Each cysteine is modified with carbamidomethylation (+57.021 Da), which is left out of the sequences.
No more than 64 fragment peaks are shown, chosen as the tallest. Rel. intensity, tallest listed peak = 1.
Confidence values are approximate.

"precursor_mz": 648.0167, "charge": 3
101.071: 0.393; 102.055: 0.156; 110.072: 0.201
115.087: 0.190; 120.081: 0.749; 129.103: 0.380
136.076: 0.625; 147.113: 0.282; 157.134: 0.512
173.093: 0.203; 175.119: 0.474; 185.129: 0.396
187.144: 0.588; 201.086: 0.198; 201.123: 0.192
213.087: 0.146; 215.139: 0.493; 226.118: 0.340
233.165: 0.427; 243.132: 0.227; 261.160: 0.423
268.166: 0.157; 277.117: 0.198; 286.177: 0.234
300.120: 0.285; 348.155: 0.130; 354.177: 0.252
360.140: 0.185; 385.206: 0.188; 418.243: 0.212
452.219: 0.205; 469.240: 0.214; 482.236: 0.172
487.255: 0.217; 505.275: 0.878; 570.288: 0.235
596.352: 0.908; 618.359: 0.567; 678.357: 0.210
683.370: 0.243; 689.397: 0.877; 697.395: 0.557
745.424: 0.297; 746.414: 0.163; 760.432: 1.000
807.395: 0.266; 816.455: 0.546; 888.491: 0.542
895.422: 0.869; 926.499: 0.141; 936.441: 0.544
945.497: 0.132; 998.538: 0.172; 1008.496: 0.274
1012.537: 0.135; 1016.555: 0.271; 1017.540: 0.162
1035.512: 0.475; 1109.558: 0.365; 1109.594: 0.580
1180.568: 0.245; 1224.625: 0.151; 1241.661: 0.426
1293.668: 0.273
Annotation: y_1 +R (175.12); y_4 +SVG (418.24); y_5 +S (505.28); y_6 +L (618.36); y_7 +A (689.40); y_8 +A (760.43); y_9 +Q (888.49); y_10 +Q (1016.56); y_12 +PQ (1241.66); b_2 +IT (215.14); b_6 (487.26); b_10 (926.50); y_10-H2O (998.54); y_12-NH3 (1224.63); b_6-H2O (469.24); b_8-H2O (683.37); a_2 (187.14); ALT-H2O internal (268.17); ALT internal (286.18); PQQ internal (354.18); PQQQ internal (482.24); imm(Q) (101.07)
Peptide call: ITGSGALTPQQQAALSSVGR 0.99
Modifications: none | Calculated mass: 1941.0280 Da | Precursor error: +0.2 ppm | Bonds covered: 11 of 19 | Protein: NAD-dependent epimerase/dehydratase domain-containing protein (Tb04.2L9.850, Q581S7) | Measured neutral mass: 1941.028 Da | Order not fixed by the main ion series: I1-T2, G3-A6, L7-T8, P9-Q10, S17-G19

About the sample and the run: Material from Trypanosoma brucei was analysed. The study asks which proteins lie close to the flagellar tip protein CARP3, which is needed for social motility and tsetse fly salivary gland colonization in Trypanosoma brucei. Proteins were cut into peptides with trypsin. The spectra were recorded on Q Exactive. Fragments with a clear isotope pattern were recalculated as singly charged ions.